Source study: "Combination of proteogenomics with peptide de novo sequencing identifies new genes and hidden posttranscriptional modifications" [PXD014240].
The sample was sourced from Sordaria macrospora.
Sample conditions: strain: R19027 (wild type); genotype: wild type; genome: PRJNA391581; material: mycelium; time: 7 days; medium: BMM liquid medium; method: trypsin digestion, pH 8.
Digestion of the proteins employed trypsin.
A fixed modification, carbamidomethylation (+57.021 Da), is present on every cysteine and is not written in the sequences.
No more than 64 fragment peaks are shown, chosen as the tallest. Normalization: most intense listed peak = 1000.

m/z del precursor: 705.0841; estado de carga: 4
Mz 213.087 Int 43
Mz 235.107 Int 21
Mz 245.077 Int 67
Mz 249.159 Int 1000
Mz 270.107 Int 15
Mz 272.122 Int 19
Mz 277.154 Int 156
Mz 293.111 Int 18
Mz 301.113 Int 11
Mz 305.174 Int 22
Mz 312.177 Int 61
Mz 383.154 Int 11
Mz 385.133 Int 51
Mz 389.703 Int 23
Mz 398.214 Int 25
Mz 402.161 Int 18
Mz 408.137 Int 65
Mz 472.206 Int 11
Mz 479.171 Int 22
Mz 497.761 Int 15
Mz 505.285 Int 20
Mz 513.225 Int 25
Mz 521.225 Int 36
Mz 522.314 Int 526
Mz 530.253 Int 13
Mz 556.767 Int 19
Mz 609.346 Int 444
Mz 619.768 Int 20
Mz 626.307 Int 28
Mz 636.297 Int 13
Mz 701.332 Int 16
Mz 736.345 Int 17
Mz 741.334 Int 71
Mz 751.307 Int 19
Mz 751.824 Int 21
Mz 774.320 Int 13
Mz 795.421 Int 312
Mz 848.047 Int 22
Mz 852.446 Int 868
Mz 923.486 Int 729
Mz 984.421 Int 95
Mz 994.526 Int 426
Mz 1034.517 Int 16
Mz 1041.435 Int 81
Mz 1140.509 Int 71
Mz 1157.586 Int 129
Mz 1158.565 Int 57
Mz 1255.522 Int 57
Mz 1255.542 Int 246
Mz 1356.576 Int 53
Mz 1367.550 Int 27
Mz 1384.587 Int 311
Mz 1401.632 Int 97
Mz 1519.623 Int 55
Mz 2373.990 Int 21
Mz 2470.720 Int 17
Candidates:
* YIPDGDKLDNEGVDEYAAGWSPLHR (90%)
Theoretical neutral mass: 2816.3042 Da
Explained intensity: 78%
Backbone bonds with an ion: 10 of 24
Peptide ends: one end was not made by the enzyme
Order not fixed by the main ion series: Y1-I2, P3-V13, D14-E15, P22-L23, H24-R25
What each peak is:
Mz 213.087 Int 43 PD internal
Mz 235.107 Int 21 YA internal
Mz 245.077 Int 67 DE internal
Mz 249.159 Int 1000 a2
Mz 270.107 Int 15 PDG internal
Mz 272.122 Int 19 GVD internal
Mz 277.154 Int 156 b2
Mz 293.111 Int 18 EY internal
Mz 301.113 Int 11 NEG internal
Mz 305.174 Int 22 y5^2
Mz 312.177 Int 61 y2
Mz 383.154 Int 11 ?
Mz 385.133 Int 51 PDGD internal
Mz 389.703 Int 23 y6-NH3^2
Mz 398.214 Int 25 y6^2
Mz 402.161 Int 18 ?
Mz 408.137 Int 65 DEY internal
Mz 472.206 Int 11 LDNE internal
Mz 479.171 Int 22 ?
Mz 497.761 Int 15 y9^2
Mz 505.285 Int 20 y4-NH3
Mz 513.225 Int 25 ?
Mz 521.225 Int 36 ?
Mz 522.314 Int 526 y4
Mz 530.253 Int 13 ?
Mz 556.767 Int 19 ?
Mz 609.346 Int 444 y5
Mz 619.768 Int 20 ?
Mz 626.307 Int 28 ?
Mz 636.297 Int 13 ?
Mz 701.332 Int 16 y12^2
Mz 736.345 Int 17 ?
Mz 741.334 Int 71 ?
Mz 751.307 Int 19 ?
Mz 751.824 Int 21 ?
Mz 774.320 Int 13 ?
Mz 795.421 Int 312 y6
Mz 848.047 Int 22 ?
Mz 852.446 Int 868 y7
Mz 923.486 Int 729 y8
Mz 984.421 Int 95 ?
Mz 994.526 Int 426 y9
Mz 1034.517 Int 16 ?
Mz 1041.435 Int 81 ?
Mz 1140.509 Int 71 ?
Mz 1157.586 Int 129 y10
Mz 1158.565 Int 57 ?
Mz 1255.522 Int 57 ?
Mz 1255.542 Int 246 ?
Mz 1356.576 Int 53 ?
Mz 1367.550 Int 27 ?
Mz 1384.587 Int 311 ?
Mz 1401.632 Int 97 y12
Mz 1519.623 Int 55 ?
Mz 2373.990 Int 21 ?
Mz 2470.720 Int 17 ?